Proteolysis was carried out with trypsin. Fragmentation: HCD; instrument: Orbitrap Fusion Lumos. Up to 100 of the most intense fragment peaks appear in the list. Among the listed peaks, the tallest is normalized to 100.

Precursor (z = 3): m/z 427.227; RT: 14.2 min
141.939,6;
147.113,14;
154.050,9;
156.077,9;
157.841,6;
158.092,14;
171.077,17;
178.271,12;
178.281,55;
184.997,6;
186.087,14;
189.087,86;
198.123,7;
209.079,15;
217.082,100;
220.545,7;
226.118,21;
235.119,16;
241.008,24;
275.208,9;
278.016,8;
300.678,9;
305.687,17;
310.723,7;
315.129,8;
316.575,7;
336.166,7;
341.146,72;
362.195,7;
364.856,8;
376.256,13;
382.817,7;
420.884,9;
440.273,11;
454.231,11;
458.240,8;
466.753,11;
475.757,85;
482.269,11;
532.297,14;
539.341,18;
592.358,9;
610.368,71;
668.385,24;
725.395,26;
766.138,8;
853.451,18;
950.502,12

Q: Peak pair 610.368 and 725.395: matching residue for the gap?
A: gap=115.027; residue=aspartate (D); residue mass=115.027

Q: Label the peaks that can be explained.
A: y1+ (147.113) | y2+ (275.208) | y3+ (376.256) | y5+ (610.368) | y5++ (305.687) | y6+ (725.395) | y7+ (853.451) | y8+ (950.502) | y8++ (475.757) | y9++ (532.297) | b2+ (217.082) | y5-H2O+ (592.358) | y8-H2O++ (466.753) | a2+ (189.087) | int(PQ-CO) (198.123) | int(PQ) (226.118) | int(PH) (235.119) | int(PHT) (336.166) | int(PQD) (341.146) | int(LPQD) (454.231)

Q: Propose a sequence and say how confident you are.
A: SELPQDPHTKK
Assignment confidence: high, 99%
Lower-ranked matches: none found

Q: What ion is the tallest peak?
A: m/z 217.082 is labelled b2+, which refers to the first 2 residues (SE), charge 1+.

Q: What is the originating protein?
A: Serine/threonine-protein phosphatase 2A 56 kDa regulatory subunit gamma isoform (PPP2R5C, Q13362, Homo sapiens), residues 497 to 507.